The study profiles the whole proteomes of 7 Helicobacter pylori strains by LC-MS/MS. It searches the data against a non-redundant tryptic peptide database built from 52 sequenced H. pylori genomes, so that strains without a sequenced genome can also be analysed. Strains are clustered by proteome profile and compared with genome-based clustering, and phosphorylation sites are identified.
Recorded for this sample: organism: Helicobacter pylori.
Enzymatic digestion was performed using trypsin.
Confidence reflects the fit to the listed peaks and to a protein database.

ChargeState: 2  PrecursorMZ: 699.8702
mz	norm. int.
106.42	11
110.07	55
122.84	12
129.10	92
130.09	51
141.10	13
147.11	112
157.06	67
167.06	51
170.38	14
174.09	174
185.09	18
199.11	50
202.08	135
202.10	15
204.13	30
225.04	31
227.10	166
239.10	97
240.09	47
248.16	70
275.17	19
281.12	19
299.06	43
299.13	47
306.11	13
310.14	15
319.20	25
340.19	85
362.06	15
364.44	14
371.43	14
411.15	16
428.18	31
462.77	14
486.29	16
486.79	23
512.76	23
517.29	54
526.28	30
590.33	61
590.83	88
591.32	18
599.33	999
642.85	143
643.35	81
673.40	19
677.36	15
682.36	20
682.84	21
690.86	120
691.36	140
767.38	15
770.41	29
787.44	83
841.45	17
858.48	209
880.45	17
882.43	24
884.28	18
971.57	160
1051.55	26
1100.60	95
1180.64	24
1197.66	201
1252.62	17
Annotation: 147.11 [y(1) +K]; 248.16 [y(2) +T]; 319.20 [y(3) +A]; 517.29 [y(5) +PT]; 673.40 [y(6) +R]; 787.44 [y(7) +N]; 858.48 [y(8) +A]; 971.57 [y(9) +L]; 486.29 [y(9)(2+)]; 1100.60 [y(10) +Q[Deamidated]]; 1197.66 [y(11) +P]; 599.33 [y(11)(2+)]; 642.85 [y(12)(2+) +S]; 202.08 [b(2) +NS]; 299.13 [b(3) +P]; 428.18 [b(4) +Q[Deamidated]]; 882.43 [b(8)]; 1252.62 [b(12)]; 129.10 [y(1)-18]; 130.09 [y(1)-17]; 770.41 [y(7)-17]; 841.45 [y(8)-17]; 1180.64 [y(11)-17]; 590.33 [y(11)-18(2+)]; 590.83 [y(11)-17(2+)]; 281.12 [b(3)-18]; 411.15 [b(4)-17]; 174.09 [a(2)]; 690.86 [prec-18(2+)]; 691.36 [prec-17(2+)]; 185.09 [int. SP]; 199.11 [int. PT]; 227.10 [int. PQ[Deamidated]]; 340.19 [int. PQ[Deamidated]L]
Assignment: NSPQ[Deamidated]LANRPTATK
Reliability: 0.99
PTMs: deamidation on Q4
Chemical formula: C58H99N19O21
Calculated mass: 1397.7263 Da
Mass error: -0.3 ppm
Bonds covered: 11 of 12
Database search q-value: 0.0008
Observed mass: 1397.726 Da
Stretches of unproven order: P9-T10